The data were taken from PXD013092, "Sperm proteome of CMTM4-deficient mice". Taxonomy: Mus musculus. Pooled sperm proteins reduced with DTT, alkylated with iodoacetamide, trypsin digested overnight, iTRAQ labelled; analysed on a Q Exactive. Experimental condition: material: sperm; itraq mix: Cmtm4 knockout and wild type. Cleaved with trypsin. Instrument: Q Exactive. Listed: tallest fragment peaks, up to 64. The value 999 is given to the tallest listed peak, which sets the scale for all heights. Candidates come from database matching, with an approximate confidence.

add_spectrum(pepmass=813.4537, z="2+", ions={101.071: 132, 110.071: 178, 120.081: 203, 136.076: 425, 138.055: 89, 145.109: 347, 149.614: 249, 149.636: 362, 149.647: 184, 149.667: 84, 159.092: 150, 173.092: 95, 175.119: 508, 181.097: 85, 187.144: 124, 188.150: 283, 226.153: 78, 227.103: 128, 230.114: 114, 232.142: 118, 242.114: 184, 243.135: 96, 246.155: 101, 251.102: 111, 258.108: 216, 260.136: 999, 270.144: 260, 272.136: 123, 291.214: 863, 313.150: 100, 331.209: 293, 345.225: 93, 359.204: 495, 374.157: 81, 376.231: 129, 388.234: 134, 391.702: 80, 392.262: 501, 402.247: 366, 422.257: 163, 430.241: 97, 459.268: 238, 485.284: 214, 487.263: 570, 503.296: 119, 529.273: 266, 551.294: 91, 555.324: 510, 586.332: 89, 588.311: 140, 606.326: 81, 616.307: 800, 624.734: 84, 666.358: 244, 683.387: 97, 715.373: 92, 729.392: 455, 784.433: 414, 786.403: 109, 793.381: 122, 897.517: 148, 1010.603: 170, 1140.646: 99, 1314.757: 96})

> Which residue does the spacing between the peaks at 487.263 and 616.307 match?
Gap of 129.044 observed, consistent with residue mass 129.043 for glutamate (E).

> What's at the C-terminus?
K, that is, lysine.

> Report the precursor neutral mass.
1624.893 Da, found by subtracting 1.00728 from the m/z and multiplying the difference by 2.

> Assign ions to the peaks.
291.214  y1 +K[+144.1021]
392.262  y2 +T
555.324  y3 +Y
683.387  y4 +Q
784.433  y5 +T
897.517  y6 +L
1010.603  y7 +L
260.136  b1 +[+144.1021]-D
359.204  b2 +V
487.263  b3 +Q
616.307  b4 +E
729.392  b5 +L
666.358  y4-17
232.142  a1
331.209  a2
459.268  a3
588.311  a4
230.114  int. TQ
243.135  int. EL
258.108  int. QE
101.071  immonium Q
136.076  immonium Y
145.109  cleaved tag

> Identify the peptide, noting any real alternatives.
1. [+144.1021]-DVQELLTQYTK[+144.1021] (high)